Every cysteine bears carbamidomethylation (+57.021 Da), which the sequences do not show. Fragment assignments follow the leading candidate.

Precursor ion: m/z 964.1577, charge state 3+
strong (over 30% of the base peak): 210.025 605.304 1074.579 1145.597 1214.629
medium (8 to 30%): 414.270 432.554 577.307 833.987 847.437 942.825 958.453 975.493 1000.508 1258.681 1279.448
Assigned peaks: y7 = 847.437 | y8 +Q = 975.493 | y9 +V = 1074.579 | y10 +A = 1145.597 | y11 +L = 1258.681 | b5 = 605.304 | b9 = 1000.508 | b11 +VD = 1214.629 | y8-NH3 = 958.453 | a5 = 577.307
Sequence: RGDYIPGLQVDGM(+15.99)DVLAVQEGTRWAK
Reliability: 0.90
Mods: oxidation on M13; Theoretical neutral mass: 2889.4443 Da; Precursor mass error: +2.4 ppm; Share of listed intensity explained: 64%; Bond coverage: 8 of 25; Residues whose order the peaks leave open: R1-I5, P6-Q9, V10-D11, G12-V15, E20-K26

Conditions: Species in the dataset: Leishmania tarentolae and Trypanosoma cruzi cruzi. The digesting enzyme was trypsin. Instrument for these spectra: Q Exactive.